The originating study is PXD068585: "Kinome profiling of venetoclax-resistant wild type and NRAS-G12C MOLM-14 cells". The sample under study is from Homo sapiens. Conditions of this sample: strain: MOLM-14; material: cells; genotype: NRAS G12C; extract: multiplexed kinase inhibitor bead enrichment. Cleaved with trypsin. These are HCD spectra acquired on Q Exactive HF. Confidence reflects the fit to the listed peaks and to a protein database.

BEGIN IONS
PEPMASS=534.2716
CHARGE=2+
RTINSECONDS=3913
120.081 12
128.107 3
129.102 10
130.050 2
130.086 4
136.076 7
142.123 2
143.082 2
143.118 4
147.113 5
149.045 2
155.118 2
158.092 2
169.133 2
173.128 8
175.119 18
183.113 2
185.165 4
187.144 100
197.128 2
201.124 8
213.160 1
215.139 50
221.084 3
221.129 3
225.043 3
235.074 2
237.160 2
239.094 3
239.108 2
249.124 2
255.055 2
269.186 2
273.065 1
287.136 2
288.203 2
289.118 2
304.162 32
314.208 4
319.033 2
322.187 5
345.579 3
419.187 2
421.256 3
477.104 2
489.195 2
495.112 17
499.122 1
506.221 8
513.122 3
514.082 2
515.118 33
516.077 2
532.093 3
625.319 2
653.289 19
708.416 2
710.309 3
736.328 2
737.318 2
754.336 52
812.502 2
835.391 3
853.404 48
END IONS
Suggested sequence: TLVTFSDER
ID confidence: high
Could also be: none close
Mods: none | Chemical formula: C46H74N12O17 | Error: -0.8 ppm | Observed mass: 1066.529 Da | Stretches of unproven order: T1-L2
Fragment annotation: a2 at 187.144, y6 at 754.336, b2 at 215.139, y7 at 853.404, y2 at 304.162, y5 at 653.289, y1 at 175.119, imm(F) at 120.081, int(VT-28) at 173.128, y4 at 506.221, int(VT) at 201.124, b3 at 314.208, int(LV-28) at 185.165, y7-18 at 835.391, int(TF-28) at 221.129, y1-17 at 158.092, int(VT-18) at 183.113, y3 at 419.187, y4-17 at 489.195, int(TF) at 249.124, y2-17 at 287.136, b2-18 at 197.128, y6-18 at 736.328, int(LV) at 213.160